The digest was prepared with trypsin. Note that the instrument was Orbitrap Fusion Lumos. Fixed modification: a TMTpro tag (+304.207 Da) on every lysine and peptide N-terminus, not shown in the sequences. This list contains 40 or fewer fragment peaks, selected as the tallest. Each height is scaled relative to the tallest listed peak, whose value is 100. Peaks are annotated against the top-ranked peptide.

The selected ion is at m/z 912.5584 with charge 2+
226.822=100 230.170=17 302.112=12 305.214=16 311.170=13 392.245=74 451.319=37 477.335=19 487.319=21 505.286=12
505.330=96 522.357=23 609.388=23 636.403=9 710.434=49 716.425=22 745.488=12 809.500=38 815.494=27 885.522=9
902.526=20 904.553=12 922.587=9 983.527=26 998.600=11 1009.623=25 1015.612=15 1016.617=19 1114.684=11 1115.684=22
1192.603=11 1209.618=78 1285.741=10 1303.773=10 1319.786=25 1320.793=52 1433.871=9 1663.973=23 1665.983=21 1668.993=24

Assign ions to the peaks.
y1 +K	451.319
y2 +A	522.357
y3 +S	609.388
y4 +T	710.434
y5 +V	809.500
y6 +I	922.587
y7 +S	1009.623
y10 +PNV	1319.786
b1 +S	392.245
b2 +L	505.330
b4 +PN	716.425
b5 +V	815.494
b6 +S	902.526
b7 +I	1015.612
b8 +V	1114.684
b2-H2O	487.319
b10-NH3	1285.741
a2	477.335
int. PNV	311.170
tag ion	305.214
b7 iso1	1016.617

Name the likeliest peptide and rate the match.
SLPNVSIVTSAK
Certainty: confident

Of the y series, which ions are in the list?
y1, y2, y3, y4, y5, y6, y7 and y10.

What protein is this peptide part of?
Alkyl hydroperoxide reductase, subunit F (ahpF, Q6MK91), residues 404 to 415.

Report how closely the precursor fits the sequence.
Calc. m/z 912.5579, error +0.5 ppm.

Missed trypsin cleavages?
None present.